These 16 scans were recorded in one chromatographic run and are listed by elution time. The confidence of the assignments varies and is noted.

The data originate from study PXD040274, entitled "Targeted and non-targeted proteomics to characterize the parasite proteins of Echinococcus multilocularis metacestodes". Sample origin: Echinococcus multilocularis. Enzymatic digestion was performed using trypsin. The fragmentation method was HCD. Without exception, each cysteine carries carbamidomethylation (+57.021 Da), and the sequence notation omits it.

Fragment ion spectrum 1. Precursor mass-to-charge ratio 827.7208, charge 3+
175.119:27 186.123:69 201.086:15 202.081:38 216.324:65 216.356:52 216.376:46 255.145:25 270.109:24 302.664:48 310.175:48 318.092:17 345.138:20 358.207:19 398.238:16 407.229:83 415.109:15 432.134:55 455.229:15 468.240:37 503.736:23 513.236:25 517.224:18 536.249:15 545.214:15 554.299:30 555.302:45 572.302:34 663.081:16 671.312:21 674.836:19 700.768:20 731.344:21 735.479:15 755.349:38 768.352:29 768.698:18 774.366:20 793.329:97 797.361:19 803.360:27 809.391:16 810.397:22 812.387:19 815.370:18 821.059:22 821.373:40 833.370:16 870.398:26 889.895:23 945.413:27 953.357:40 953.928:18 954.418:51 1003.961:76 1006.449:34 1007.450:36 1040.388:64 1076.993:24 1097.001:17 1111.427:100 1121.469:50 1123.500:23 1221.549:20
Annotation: [(310.175, "y2"), (468.240, "y4"), (755.349, "y7"), (1006.449, "y9"), (503.736, "y9 2+"), (1121.469, "y10"), (674.836, "y12 2+"), (953.928, "y17 2+"), (345.138, "b4"), (572.302, "b6"), (945.413, "y17-NH3 2+"), (270.109, "b3-H2O"), (455.229, "b5-H2O"), (554.299, "b6-H2O"), (555.302, "b6-H2O M+1"), (1007.450, "y9 M+1")]
Best candidate: ASEGKVENAEDKVDHNGTEGTYK as its M+3 isotope (0.60); alternatively ASEGKVENAEDKVDHN(deam)GTEGTYK as its M+2 isotope (0.15); alternatively ASEGKVEN(deam)AEDKVDHNGTEGTYK as its M+2 isotope (0.10)
A deamidated peptide is hard to tell from a heavier isotope of the unmodified one.
Organism: Echinococcus multilocularis

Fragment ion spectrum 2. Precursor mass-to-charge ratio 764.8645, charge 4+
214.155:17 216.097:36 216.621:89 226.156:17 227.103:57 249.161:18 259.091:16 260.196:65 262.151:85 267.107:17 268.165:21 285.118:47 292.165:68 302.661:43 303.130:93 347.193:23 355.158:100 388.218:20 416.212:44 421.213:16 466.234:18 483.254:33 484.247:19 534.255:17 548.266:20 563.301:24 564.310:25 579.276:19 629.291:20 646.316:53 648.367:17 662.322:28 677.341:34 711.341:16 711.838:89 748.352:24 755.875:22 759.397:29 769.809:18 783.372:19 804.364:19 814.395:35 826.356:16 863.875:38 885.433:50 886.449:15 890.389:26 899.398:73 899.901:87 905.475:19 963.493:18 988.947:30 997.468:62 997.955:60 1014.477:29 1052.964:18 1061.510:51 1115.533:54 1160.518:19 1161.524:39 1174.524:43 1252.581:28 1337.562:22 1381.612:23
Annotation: [(260.196, "y2"), (563.301, "y5"), (677.341, "y6"), (814.395, "y7"), (885.433, "y8"), (1014.477, "y9"), (1115.533, "y10"), (1252.581, "y11"), (1381.612, "y12"), (863.875, "y15 2+"), (899.398, "y16 2+"), (997.468, "y18 2+"), (1174.524, "y21 2+"), (783.372, "y21 3+"), (303.130, "b3"), (416.212, "b4"), (579.276, "b5"), (1061.510, "b9"), (890.389, "y16-H2O 2+"), (988.947, "y18-NH3 2+"), (1052.964, "y19-NH3 2+"), (285.118, "b3-H2O"), (388.218, "a4"), (268.165, "internal PVA"), (355.158, "internal PEQ"), (483.254, "internal KPEQ"), (899.901, "y16 2+ M+1")]
Best candidate: SSQIYKPEQPVASEEEHTEAHNSSELK as its M+2 isotope (0.99)
PTMs: none; Elemental formula: C129H200N36O50; Calculated mass: 3053.4214 Da; Cleavages seen: 16 of 26; Organism: Echinococcus multilocularis

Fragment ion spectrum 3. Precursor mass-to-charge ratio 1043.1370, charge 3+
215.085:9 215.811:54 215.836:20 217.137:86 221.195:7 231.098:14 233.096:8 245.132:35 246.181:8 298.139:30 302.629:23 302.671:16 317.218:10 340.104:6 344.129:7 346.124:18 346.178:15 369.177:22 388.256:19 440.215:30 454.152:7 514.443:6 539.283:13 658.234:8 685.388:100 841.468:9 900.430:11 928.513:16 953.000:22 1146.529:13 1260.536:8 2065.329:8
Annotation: [(246.181, "y2"), (317.218, "y3"), (388.256, "y4"), (685.388, "y7"), (928.513, "y10"), (1146.529, "y22 2+"), (245.132, "b2"), (346.178, "b3"), (1260.536, "b24-H2O 2+"), (217.137, "a2"), (215.085, "internal MT-H2O"), (231.098, "internal TE"), (233.096, "internal MT"), (298.139, "internal PAE"), (369.177, "internal PAEA"), (440.215, "internal PAEAA"), (539.283, "internal PAEAAV")]
Best candidate: IMTENGSTGEENMEDSTKQN(deam)SGVPAEAAVK as its M+2 isotope (0.35); alternatively IMTENGSTGEEN(deam)MEDSTKQNSGVPAEAAVK as its M+2 isotope (0.25); alternatively IMTEN(deam)GSTGEENMEDSTKQNSGVPAEAAVK as its M+2 isotope (0.20); alternatively IMTENGSTGEENMEDSTKQ(deam)NSGVPAEAAVK as its M+2 isotope (0.05)
Organism: Echinococcus multilocularis

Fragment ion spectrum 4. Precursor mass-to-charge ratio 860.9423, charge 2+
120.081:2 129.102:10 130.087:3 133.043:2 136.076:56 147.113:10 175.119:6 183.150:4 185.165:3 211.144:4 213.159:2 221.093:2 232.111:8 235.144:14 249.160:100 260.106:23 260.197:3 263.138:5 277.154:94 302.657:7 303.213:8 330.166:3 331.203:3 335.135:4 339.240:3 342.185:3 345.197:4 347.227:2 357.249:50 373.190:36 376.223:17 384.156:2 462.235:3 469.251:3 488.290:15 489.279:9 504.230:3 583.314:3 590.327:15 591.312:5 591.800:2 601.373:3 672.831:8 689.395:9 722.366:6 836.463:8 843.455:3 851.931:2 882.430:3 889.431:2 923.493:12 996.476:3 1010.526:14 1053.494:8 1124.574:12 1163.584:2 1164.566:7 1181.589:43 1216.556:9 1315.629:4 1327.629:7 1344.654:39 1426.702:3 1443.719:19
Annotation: [(147.113, "y1"), (303.213, "y2"), (489.279, "y4"), (590.327, "y5"), (689.395, "y6"), (836.463, "y7"), (923.493, "y8"), (1010.526, "y9"), (1124.574, "y10"), (1181.589, "y11"), (1344.654, "y12"), (672.831, "y12 2+"), (1443.719, "y13"), (722.366, "y13 2+"), (277.154, "b2"), (376.223, "b3"), (129.102, "y1-H2O"), (130.087, "y1-NH3"), (1163.584, "y11-H2O"), (1164.566, "y11-NH3"), (1327.629, "y12-NH3"), (1426.702, "y13-NH3"), (249.160, "a2"), (851.931, "precursor-NH3 2+"), (185.165, "internal IV-CO"), (213.159, "internal IV"), (221.093, "internal YG"), (235.144, "internal VY-CO"), (263.138, "internal VY"), (335.135, "internal YGN"), (120.081, "immonium F"), (136.076, "immonium Y")]
Best candidate: YIVYGNSSFVTGERK as its M+1 isotope (0.99)
PTMs: none; Elemental formula: C78H118N20O24; Calculated mass: 1718.8628 Da; Cleavages seen: 12 of 14; Organism: Echinococcus multilocularis

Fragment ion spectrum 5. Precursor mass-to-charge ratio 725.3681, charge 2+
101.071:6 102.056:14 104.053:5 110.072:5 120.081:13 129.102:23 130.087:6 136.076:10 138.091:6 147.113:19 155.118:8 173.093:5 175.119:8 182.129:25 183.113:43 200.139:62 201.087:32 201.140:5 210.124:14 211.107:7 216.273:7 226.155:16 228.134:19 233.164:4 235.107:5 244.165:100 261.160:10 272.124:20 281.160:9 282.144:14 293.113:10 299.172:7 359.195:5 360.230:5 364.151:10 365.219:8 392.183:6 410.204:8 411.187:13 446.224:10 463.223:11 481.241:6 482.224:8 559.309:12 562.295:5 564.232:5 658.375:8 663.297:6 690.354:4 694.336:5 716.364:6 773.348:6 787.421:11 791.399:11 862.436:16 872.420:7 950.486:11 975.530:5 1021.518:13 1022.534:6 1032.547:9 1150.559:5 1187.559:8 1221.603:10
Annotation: [(147.113, "y1"), (244.165, "y2"), (359.195, "y3"), (446.224, "y4"), (559.309, "y5"), (658.375, "y6"), (787.421, "y7"), (950.486, "y8"), (1021.518, "y9"), (1150.559, "y10"), (1221.603, "y11"), (228.134, "b2"), (299.172, "b3"), (129.102, "y1-H2O"), (130.087, "y1-NH3"), (226.155, "y2-H2O"), (210.124, "b2-H2O"), (211.107, "b2-NH3"), (281.160, "b3-H2O"), (282.144, "b3-NH3"), (410.204, "b4-H2O"), (411.187, "b4-NH3"), (481.241, "b5-H2O"), (482.224, "b5-NH3"), (773.348, "b7-H2O"), (872.420, "b8-H2O"), (1187.559, "b11-H2O"), (101.071, "a1"), (200.139, "a2"), (716.364, "precursor-NH3 2+"), (173.093, "internal AE-CO"), (201.087, "internal AE"), (235.107, "internal AY"), (272.124, "internal AEA"), (293.113, "internal YE"), (364.151, "internal EAY"), (392.183, "internal YEV"), (102.056, "immonium E"), (136.076, "immonium Y")]
Best candidate: QVAEAYEVLSDPK as its M+1 isotope (0.99)
PTMs: none; Elemental formula: C64H101N15O23; Calculated mass: 1447.7195 Da; Cleavages seen: 11 of 12; Organism: Echinococcus multilocularis

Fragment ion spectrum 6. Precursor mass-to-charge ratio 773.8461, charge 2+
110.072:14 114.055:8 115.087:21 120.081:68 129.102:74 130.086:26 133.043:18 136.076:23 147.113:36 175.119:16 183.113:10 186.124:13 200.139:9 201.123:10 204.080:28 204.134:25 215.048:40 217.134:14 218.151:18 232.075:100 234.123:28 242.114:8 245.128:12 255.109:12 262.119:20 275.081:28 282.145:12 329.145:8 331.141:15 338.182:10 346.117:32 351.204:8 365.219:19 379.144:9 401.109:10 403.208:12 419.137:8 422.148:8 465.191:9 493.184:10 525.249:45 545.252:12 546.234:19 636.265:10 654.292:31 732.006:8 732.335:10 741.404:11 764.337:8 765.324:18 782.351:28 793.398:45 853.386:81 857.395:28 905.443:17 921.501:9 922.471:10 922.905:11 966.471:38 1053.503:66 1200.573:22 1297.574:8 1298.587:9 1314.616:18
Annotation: [(147.113, "y1"), (218.151, "y2"), (365.219, "y3"), (525.249, "y4"), (654.292, "y5"), (782.351, "y6"), (853.386, "y7"), (966.471, "y8"), (1053.503, "y9"), (1200.573, "y10"), (1314.616, "y11"), (232.075, "b2"), (346.117, "b3"), (493.184, "b4"), (764.337, "b7"), (129.102, "y1-H2O"), (130.086, "y1-NH3"), (200.139, "y2-H2O"), (201.123, "y2-NH3"), (765.324, "y6-NH3"), (204.080, "a2"), (465.191, "a4"), (234.123, "internal NF-CO"), (262.119, "internal NF"), (275.081, "internal CN"), (329.145, "internal AQE"), (379.144, "internal CFA"), (422.148, "internal CNF"), (120.081, "immonium F"), (133.043, "immonium C(cam)")]
Best candidate: ACNFSLAQECFAK as its M+1 isotope (0.99)
PTMs: only the fixed ones; Elemental formula: C66H100N18O21S2; Calculated mass: 1544.6752 Da; Cleavages seen: 11 of 12; Organism: Echinococcus multilocularis

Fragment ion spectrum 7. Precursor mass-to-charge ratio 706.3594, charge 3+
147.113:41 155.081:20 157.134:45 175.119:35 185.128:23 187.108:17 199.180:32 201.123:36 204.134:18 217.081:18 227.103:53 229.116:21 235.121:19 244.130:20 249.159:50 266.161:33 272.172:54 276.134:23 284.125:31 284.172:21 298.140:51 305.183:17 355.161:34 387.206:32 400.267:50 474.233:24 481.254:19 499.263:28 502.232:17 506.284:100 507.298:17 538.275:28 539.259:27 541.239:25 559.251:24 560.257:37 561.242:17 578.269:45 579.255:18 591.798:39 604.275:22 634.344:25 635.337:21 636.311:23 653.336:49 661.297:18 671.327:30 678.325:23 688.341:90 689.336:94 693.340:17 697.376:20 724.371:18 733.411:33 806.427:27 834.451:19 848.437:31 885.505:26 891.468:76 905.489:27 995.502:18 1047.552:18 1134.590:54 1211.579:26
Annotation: [(175.119, "y1"), (272.172, "y2"), (506.284, "y4"), (634.344, "y5"), (733.411, "y6"), (848.437, "y7"), (995.502, "y8"), (1211.579, "y10"), (693.340, "b5"), (806.427, "b6"), (905.489, "b7")]
Best candidate: KLQYCLVSEFDVQPHPR as its M+1 isotope (0.99)
PTMs: only the fixed ones; Elemental formula: C95H146N26O27S; Calculated mass: 2115.0571 Da; Cleavages seen: 10 of 16; Organism: Echinococcus multilocularis

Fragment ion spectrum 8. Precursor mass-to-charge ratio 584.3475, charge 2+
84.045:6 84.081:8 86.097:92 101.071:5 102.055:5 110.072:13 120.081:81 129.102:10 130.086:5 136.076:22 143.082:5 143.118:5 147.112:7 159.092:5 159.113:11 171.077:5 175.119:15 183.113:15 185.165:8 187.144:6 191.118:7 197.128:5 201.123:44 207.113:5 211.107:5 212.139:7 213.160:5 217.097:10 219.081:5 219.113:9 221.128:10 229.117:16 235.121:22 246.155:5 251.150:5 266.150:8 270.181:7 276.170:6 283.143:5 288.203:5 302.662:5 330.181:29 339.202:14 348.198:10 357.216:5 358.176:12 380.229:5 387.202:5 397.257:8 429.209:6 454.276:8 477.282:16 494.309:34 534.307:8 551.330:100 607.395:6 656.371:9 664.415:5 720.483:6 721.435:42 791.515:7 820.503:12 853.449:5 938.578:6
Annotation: [(147.112, "y1"), (397.257, "y3"), (494.309, "y4"), (607.395, "y5"), (720.483, "y6"), (791.515, "y7"), (938.578, "y8"), (229.117, "b2"), (129.102, "y1-H2O"), (130.086, "y1-NH3"), (380.229, "y3-NH3"), (477.282, "y4-NH3"), (211.107, "b2-H2O"), (358.176, "b3-H2O"), (429.209, "b4-H2O"), (102.055, "a1"), (201.123, "a2"), (348.198, "a3"), (191.118, "internal FA-CO"), (219.113, "internal FA"), (235.121, "internal PH"), (251.150, "internal HL"), (84.045, "immonium E-H2O"), (84.081, "immonium K-NH3"), (86.097, "immonium L/I"), (110.072, "immonium H"), (120.081, "immonium F")]
Best candidate: EVFALLPHLK as its M+1 isotope (0.90)
PTMs: none; Elemental formula: C57H91N13O13; Calculated mass: 1165.6859 Da; Cleavages seen: 7 of 9; Organism: Echinococcus multilocularis

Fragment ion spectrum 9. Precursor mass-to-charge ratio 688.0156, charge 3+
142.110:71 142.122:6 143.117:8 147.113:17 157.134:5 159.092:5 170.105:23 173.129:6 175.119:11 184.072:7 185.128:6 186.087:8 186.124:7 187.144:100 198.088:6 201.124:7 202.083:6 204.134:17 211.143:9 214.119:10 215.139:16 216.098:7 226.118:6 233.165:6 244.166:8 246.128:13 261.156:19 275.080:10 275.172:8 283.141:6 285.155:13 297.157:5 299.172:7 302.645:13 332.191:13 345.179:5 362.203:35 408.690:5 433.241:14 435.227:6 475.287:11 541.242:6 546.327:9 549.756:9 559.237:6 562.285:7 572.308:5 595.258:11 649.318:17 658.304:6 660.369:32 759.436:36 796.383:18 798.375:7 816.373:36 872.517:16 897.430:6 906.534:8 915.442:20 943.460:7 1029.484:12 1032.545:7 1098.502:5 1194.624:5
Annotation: [(147.113, "y1"), (261.156, "y2"), (362.203, "y3"), (475.287, "y4"), (546.327, "y5"), (660.369, "y6"), (759.436, "y7"), (872.517, "y8"), (1032.545, "y9"), (572.308, "b6"), (816.373, "b8"), (408.690, "b8 2+"), (915.442, "b9"), (1029.484, "b10"), (595.258, "b11 2+"), (345.179, "y3-NH3"), (897.430, "b9-H2O"), (285.155, "internal VNA"), (299.172, "internal NAI")]
Best candidate: SGIKGEDEVNCLVNAITNK as its M+1 isotope (0.99)
PTMs: only the fixed ones; Elemental formula: C85H145N25O32S; Calculated mass: 2060.0208 Da; Cleavages seen: 12 of 18; Organism: Echinococcus multilocularis

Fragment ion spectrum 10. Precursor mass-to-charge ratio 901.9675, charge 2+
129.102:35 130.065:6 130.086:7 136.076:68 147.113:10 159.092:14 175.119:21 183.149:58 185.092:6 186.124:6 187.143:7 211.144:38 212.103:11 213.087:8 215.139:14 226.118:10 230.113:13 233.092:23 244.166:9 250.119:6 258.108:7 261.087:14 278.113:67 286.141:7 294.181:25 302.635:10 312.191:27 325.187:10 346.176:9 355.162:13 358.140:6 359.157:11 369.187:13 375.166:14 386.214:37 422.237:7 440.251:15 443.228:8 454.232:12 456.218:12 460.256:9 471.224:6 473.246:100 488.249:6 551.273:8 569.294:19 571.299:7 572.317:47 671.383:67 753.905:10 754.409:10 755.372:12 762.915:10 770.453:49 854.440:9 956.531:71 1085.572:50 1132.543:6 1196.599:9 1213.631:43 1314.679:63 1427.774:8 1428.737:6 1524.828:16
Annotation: [(175.119, "y1"), (386.214, "y3"), (473.246, "y4"), (572.317, "y5"), (671.383, "y6"), (770.453, "y7"), (956.531, "y8"), (1085.572, "y9"), (1213.631, "y10"), (1314.679, "y11"), (1427.774, "y12"), (1524.828, "y13"), (762.915, "y13 2+"), (278.113, "b2"), (375.166, "b3"), (488.249, "b4"), (369.187, "y3-NH3"), (456.218, "y4-NH3"), (1196.599, "y10-NH3"), (753.905, "y13-H2O 2+"), (261.087, "b2-NH3"), (358.140, "b3-NH3"), (471.224, "b4-NH3"), (250.119, "a2"), (460.256, "a4"), (183.149, "internal PL-CO"), (185.092, "internal SP"), (187.143, "internal LT-CO"), (211.144, "internal PL"), (212.103, "internal NP"), (215.139, "internal LT"), (230.113, "internal TQ"), (258.108, "internal QE"), (294.181, "internal PLT-H2O"), (312.191, "internal PLT"), (325.187, "internal NPL"), (359.157, "internal TQE"), (440.251, "internal PLTQ"), (569.294, "internal PLTQE"), (755.372, "internal PLTQEW"), (136.076, "immonium Y"), (159.092, "immonium W"), (754.409, "y13-H2O 2+ M+1")]
Best candidate: YNPLTQEWVVVSPNR as its M+1 isotope (0.99)
PTMs: none; Elemental formula: C82H124N22O24; Calculated mass: 1800.9159 Da; Cleavages seen: 12 of 14; Organism: Echinococcus multilocularis

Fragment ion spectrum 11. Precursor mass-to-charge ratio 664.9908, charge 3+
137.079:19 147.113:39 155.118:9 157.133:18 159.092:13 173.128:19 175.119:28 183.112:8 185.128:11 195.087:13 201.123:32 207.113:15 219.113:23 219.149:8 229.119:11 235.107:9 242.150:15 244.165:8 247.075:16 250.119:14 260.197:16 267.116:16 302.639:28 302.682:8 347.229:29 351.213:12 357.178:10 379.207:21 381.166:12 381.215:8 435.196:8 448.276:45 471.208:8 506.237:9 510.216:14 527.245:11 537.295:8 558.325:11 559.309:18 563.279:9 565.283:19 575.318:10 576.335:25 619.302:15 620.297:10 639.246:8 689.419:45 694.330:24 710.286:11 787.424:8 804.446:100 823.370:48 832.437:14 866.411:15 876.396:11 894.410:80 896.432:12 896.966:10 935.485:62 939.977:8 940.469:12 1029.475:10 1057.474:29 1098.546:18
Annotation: [(147.113, "y1"), (260.197, "y2"), (347.229, "y3"), (448.276, "y4"), (576.335, "y5"), (689.419, "y6"), (804.446, "y7"), (935.485, "y8"), (1098.546, "y9"), (185.128, "b2"), (242.150, "b3"), (379.207, "b4"), (565.283, "b5"), (694.330, "b6"), (823.370, "b7"), (894.410, "b8"), (1057.474, "b9"), (558.325, "y5-H2O"), (559.309, "y5-NH3"), (787.424, "y7-NH3"), (876.396, "b8-H2O"), (157.133, "a2"), (351.213, "a4"), (537.295, "a5"), (866.411, "a8"), (1029.475, "a9"), (173.128, "internal SL-CO"), (183.112, "internal SL-H2O"), (195.087, "internal GH"), (201.123, "internal SL"), (207.113, "internal AY-CO"), (229.119, "internal DL"), (235.107, "internal AY"), (247.075, "internal MD"), (357.178, "internal DLQ"), (381.166, "internal GHW"), (159.092, "immonium W")]
Best candidate: ALGHWEEAYMDLQTSLK as its M+1 isotope (0.99)
PTMs: none; Elemental formula: C89H134N22O28S; Calculated mass: 1990.9459 Da; Cleavages seen: 15 of 16; Organism: Echinococcus multilocularis

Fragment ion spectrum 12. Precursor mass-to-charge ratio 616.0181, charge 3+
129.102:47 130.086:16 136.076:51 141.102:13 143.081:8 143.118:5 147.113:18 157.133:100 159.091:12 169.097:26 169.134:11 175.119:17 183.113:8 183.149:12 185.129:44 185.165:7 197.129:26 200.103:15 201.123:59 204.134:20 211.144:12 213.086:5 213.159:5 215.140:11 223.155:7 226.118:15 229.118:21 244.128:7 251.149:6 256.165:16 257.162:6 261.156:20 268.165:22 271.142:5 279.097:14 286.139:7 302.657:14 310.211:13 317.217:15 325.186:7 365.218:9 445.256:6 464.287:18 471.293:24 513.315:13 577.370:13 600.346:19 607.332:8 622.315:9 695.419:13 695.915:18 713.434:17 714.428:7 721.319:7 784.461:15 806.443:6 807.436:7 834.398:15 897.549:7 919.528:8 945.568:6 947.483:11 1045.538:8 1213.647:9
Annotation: [(175.119, "y1"), (513.315, "y4"), (257.162, "y4 2+"), (600.346, "y5"), (713.434, "y6"), (784.461, "y7"), (897.549, "y8"), (211.144, "b2"), (622.315, "b6"), (834.398, "b8"), (947.483, "b9"), (695.419, "y6-H2O"), (183.149, "a2")]
Best candidate: LPPAENPDILALSPQLR as its M+2 isotope (0.99)
PTMs: none; Elemental formula: C83H138N22O25; Calculated mass: 1843.0203 Da; Cleavages seen: 9 of 16; Organism: Echinococcus multilocularis

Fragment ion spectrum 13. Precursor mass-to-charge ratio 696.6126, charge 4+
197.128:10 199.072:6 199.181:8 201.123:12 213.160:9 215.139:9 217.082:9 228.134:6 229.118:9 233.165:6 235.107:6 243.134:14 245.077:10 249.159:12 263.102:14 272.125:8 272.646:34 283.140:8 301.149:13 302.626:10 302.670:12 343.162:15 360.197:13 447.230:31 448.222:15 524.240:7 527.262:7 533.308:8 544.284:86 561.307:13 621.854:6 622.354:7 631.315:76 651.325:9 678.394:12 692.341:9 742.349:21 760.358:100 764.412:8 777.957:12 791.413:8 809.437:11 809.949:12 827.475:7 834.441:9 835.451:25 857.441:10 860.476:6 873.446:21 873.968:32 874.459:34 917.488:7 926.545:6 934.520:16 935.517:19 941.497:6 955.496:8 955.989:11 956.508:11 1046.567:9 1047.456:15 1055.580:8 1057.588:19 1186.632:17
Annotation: [(360.197, "y4"), (447.230, "y5"), (544.284, "y6"), (272.646, "y6 2+"), (631.315, "y7"), (760.358, "y8"), (873.446, "y9"), (301.149, "b3"), (448.222, "b4"), (561.307, "b5"), (692.341, "b6"), (791.413, "b7"), (1046.567, "b9"), (621.854, "b11 2+"), (678.394, "b12 2+"), (809.437, "b14 2+"), (873.968, "b15 2+"), (955.496, "b16 2+"), (527.262, "y6-NH3"), (742.349, "y8-H2O"), (283.140, "b3-H2O"), (533.308, "a5"), (197.128, "internal PV"), (199.072, "internal ES-H2O"), (213.160, "internal VI"), (215.139, "internal IE-CO"), (217.082, "internal ES"), (235.107, "internal DF-CO"), (243.134, "internal IE"), (245.077, "internal DE"), (263.102, "internal DF"), (272.125, "internal SPS"), (622.354, "b11 2+ M+1"), (955.989, "b16 2+ M+1")]
Best candidate: GKDFIMVVRPVIFDEYIESPSGGAR as its M+1 isotope (0.99)
PTMs: none; Elemental formula: C126H196N32O37S; Calculated mass: 2781.4160 Da; Cleavages seen: 16 of 24; Organism: Echinococcus multilocularis

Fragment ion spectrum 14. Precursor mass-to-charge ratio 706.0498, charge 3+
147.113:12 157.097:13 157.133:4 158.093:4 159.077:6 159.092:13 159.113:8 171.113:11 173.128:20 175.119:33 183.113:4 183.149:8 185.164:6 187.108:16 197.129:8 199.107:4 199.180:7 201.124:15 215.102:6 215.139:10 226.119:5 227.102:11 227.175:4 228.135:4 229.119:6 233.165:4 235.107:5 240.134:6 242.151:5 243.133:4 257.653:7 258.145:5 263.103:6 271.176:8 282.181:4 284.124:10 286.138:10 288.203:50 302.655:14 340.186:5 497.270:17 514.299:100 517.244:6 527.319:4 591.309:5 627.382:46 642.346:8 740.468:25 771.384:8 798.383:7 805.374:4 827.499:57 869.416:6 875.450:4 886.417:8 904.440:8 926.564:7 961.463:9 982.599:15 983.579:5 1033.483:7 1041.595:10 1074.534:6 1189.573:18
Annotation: [(175.119, "y1"), (288.203, "y2"), (514.299, "y4"), (257.653, "y4 2+"), (627.382, "y5"), (740.468, "y6"), (827.499, "y7"), (926.564, "y8"), (1041.595, "y9"), (157.097, "b2"), (904.440, "b8"), (961.463, "b9"), (1189.573, "b11"), (158.093, "y1-NH3"), (271.176, "y2-NH3"), (497.270, "y4-NH3"), (159.113, "internal VS-CO"), (171.113, "internal LG"), (173.128, "internal SL-CO"), (183.113, "internal SL-H2O"), (187.108, "internal VS"), (199.107, "internal PE-CO"), (199.180, "internal LI-CO"), (201.124, "internal SL"), (215.102, "internal DV"), (215.139, "internal EI-CO"), (227.102, "internal PE"), (227.175, "internal LI"), (229.119, "internal DL"), (235.107, "internal FD-CO"), (240.134, "internal EK-H2O"), (243.133, "internal EI"), (258.145, "internal EK"), (263.103, "internal FD"), (286.138, "internal DLG"), (340.186, "internal IPE")]
Best candidate: GVFDEKDLGLDVSLIPEIR as its M+1 isotope (0.99)
PTMs: none; Elemental formula: C95H155N23O31; Calculated mass: 2114.1259 Da; Cleavages seen: 11 of 18; Organism: Echinococcus multilocularis

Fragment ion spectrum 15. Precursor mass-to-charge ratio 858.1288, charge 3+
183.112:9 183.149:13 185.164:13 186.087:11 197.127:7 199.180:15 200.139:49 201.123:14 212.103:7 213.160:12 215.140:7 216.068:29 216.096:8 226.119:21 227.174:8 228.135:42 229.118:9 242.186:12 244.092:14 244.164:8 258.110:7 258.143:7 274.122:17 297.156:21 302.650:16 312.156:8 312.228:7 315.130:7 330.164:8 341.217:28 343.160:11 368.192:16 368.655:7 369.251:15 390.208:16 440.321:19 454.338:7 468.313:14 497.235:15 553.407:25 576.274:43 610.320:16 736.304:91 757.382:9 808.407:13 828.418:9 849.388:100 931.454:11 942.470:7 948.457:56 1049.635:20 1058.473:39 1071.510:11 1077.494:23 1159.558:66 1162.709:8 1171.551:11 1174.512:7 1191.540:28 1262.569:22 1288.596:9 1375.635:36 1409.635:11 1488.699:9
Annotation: [(390.208, "y3"), (576.274, "y5"), (736.304, "y6"), (368.655, "y6 2+"), (849.388, "y7"), (948.457, "y8"), (1077.494, "y9"), (1191.540, "y10"), (1262.569, "y11"), (1409.635, "y12"), (242.186, "b2"), (454.338, "b4"), (553.407, "b5"), (1049.635, "b10"), (1162.709, "b11"), (1174.512, "y10-NH3"), (297.156, "internal PQA"), (312.228, "internal LVV"), (315.130, "internal ANE"), (343.160, "internal NEV"), (368.192, "internal PQAA"), (440.321, "internal KLVV"), (497.235, "internal PQAAE"), (610.320, "internal PQAAEL")]
Best candidate: LKLVVPQAAELFANEVICGENTR as its M+1 isotope (0.99)
PTMs: only the fixed ones; Elemental formula: C113H187N31O35S; Calculated mass: 2570.3527 Da; Cleavages seen: 13 of 22; Organism: Echinococcus multilocularis

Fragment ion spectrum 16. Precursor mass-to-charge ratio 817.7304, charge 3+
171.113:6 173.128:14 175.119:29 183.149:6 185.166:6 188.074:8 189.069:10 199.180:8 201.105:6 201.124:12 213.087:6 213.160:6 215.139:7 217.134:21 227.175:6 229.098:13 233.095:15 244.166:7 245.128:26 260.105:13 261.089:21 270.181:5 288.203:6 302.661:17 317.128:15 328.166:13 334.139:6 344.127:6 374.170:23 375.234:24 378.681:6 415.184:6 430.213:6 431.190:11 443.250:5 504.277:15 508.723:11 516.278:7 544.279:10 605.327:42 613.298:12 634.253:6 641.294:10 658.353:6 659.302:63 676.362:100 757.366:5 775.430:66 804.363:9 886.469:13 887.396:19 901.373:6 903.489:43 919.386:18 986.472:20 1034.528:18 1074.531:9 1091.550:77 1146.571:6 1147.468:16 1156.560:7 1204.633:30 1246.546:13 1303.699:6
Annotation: [(175.119, "y1"), (288.203, "y2"), (375.234, "y3"), (504.277, "y4"), (605.327, "y5"), (676.362, "y6"), (775.430, "y7"), (903.489, "y8"), (1034.528, "y9"), (1091.550, "y10"), (1204.633, "y11"), (1303.699, "y12"), (261.089, "b2"), (634.253, "b5"), (804.363, "b7"), (919.386, "b8"), (1147.468, "b10"), (1246.546, "b11"), (658.353, "y6-H2O"), (886.469, "y8-NH3"), (1074.531, "y10-NH3"), (901.373, "b8-H2O"), (233.095, "a2"), (171.113, "internal GL"), (173.128, "internal SL-CO"), (185.166, "internal VI-CO"), (189.069, "internal GM"), (201.105, "internal PM-CO"), (201.124, "internal SL"), (213.087, "internal DP"), (213.160, "internal VI"), (217.134, "internal PF-CO"), (229.098, "internal PM"), (245.128, "internal PF"), (260.105, "internal MQ"), (270.181, "internal VIG"), (317.128, "internal GMQ"), (328.166, "internal PMV"), (334.139, "internal FEG"), (344.127, "internal DPM"), (374.170, "internal EPF"), (415.184, "internal EGLD"), (430.213, "internal IGMQ"), (431.190, "internal PFEG"), (544.279, "internal PFEGL"), (659.302, "internal PFEGLD")]
Best candidate: MEPFEGLDPMVIGMQVATESLR as its M+1 isotope (0.99)
PTMs: none; Elemental formula: C106H172N26O34S3; Calculated mass: 2449.1691 Da; Cleavages seen: 16 of 21; Organism: Echinococcus multilocularis